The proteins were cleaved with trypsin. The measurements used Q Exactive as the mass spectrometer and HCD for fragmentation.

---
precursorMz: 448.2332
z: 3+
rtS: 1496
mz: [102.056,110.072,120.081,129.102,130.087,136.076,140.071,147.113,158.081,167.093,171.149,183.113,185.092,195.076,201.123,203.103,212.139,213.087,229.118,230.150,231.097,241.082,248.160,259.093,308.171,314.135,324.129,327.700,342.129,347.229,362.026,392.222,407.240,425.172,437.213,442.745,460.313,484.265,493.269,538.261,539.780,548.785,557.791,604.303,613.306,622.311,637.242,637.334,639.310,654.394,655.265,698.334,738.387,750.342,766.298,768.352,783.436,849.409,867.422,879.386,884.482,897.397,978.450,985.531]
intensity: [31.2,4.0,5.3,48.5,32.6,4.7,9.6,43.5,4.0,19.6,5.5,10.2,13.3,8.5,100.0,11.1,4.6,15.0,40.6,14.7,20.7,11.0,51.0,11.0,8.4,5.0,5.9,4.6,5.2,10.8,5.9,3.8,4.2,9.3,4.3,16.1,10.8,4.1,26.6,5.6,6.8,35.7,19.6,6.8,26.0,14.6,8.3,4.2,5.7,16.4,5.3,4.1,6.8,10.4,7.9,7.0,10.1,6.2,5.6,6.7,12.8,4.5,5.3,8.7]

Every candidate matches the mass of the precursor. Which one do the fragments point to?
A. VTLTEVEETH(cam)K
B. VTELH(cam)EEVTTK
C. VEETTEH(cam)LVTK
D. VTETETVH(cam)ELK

Candidate C, VEETTEH(cam)LVTK. Totals of matched b and y ions: 3 for A, 5 for B, 15 for C and 5 for D.

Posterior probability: 90%
Fragment annotation: a2 (201.123), y2 (248.160), y1-H2O (129.102), y1 (147.113), b2 (229.118), y9-H2O++ (548.785), y1-NH3 (130.087), imm(E) (102.056), y8++ (493.269), y10-H2O++ (613.306), internal ET (231.097), y9++ (557.791), y5 (654.394), y7++ (442.745), internal ET-H2O (213.087), y2-H2O (230.150), y10++ (622.311), internal TT-H2O (185.092), y7 (884.482), internal TT (203.103), internal EE-H2O (241.082), internal EE (259.093), y4 (460.313), y3 (347.229), y6 (783.436), y8 (985.531), internal H(cam)L (308.171), internal EH(cam) (324.129), internal TEH(cam)L (538.261), b8-H2O (978.450), y5++ (327.700), internal EH(cam)L (437.213), internal H(cam)LV (407.240), y8-H2O++ (484.265), imm(H) (110.072), y6++ (392.222)